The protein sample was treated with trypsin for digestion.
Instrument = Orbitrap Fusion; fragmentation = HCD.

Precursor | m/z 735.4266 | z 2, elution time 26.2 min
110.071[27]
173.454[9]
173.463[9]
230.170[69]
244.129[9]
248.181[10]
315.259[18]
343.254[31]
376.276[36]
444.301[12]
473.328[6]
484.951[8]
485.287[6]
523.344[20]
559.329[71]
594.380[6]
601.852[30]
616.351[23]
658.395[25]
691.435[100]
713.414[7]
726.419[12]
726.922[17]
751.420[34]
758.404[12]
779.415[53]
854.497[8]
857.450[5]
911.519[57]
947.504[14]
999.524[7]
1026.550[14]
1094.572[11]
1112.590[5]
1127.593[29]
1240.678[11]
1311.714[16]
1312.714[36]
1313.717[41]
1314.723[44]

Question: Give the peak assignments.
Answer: y1 +K[+229.1629] = 376.276, y2 +F = 523.344, y3 +A = 594.380, y4 +P = 691.435, y5 +Y = 854.497, y6 +G = 911.519, y7 +D = 1026.550, y8 +T = 1127.593, b1 +[+229.1629]-L = 343.254, b2 +T = 444.301, b3 +D = 559.329, b4 +G = 616.351, b5 +Y = 779.415, b7 +PA = 947.504, b8 +F = 1094.572, a1 = 315.259, a5 = 751.420, parent-H2O²⁺ = 726.419, cleaved tag = 230.170, parent-H2O²⁺+i = 726.922

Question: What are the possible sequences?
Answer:
1. [+229.1629]-LTDGYPAFK[+229.1629], probability 99%